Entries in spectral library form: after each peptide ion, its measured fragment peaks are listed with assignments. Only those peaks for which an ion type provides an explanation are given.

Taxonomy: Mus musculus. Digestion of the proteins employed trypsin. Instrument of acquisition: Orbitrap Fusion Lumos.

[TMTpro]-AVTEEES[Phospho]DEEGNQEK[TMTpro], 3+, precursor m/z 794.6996
241.081(155) <int(EE-H2O)>
259.092(90) <int(EE)>
305.214(222) <intact tag>
345.709(84) <y3-H2O 2+>
348.256(70) <a1>
376.251(359) <b1>
447.324(61) <a2>
451.319(999) <y1>
475.319(578) <b2>
558.357(132) <b3-H2O>
562.351(130) <y2-H2O>
576.367(419) <b3>
580.362(572) <y2>
677.414(85) <a4>
687.398(96) <b4-H2O>
690.407(58) <y3-H2O>
691.394(205) <y3-NH3>
705.409(752) <b4>
708.420(207) <y3>
806.457(92) <a5>
822.462(77) <y4>
834.451(697) <b5>
862.457(134) <y5-NH3>
879.483(250) <y5>
963.493(103) <b6>
1032.515(64) <b7-H3PO4>
1276.584(104) <b9-H3PO4>
1405.625(71) <b10-H3PO4>
Conf.: 99%